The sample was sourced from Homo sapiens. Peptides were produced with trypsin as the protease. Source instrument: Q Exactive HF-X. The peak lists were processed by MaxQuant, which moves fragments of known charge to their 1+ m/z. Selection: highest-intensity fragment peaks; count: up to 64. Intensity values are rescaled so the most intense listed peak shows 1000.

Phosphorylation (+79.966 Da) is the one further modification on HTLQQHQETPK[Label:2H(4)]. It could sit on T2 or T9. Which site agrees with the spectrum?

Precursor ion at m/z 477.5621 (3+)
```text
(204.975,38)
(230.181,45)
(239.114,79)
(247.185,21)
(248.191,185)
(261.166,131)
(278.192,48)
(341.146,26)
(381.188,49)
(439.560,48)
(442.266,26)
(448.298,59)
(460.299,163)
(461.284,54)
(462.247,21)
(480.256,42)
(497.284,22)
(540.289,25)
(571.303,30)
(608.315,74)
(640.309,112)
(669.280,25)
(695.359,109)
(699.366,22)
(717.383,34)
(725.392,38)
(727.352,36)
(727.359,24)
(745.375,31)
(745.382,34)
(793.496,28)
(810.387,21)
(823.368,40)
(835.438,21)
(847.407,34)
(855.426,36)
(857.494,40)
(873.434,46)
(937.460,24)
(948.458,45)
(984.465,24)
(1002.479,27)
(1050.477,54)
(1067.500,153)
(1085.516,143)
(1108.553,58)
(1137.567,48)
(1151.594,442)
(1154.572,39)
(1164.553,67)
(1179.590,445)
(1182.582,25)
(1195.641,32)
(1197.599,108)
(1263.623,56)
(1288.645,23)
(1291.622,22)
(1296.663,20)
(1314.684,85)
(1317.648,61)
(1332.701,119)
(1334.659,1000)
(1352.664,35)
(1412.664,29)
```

Agreement with b2 at 239.114, b5 at 608.315 and b7 at 873.434 is found for T9 but not for T2. The site is T9, that is, HTLQQHQET[Phospho]PK[Label:2H(4)].

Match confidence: 99%
Peaks accounted for: 230.181 (y2-H2O), 239.114 (b2), 248.191 (y2), 462.247 (b4-H2O), 480.256 (b4), 608.315 (b5), 669.280 (y5-NH3), 717.383 (a6), 725.392 (y6-H3PO4), 727.359 (b6-H2O), 745.375 (b6), 823.368 (y6), 855.426 (b7-H2O), 873.434 (b7), 984.465 (b8-H2O), 1002.479 (b8), 1085.516 (b9-H3PO4), 1195.641 (y10-H3PO4)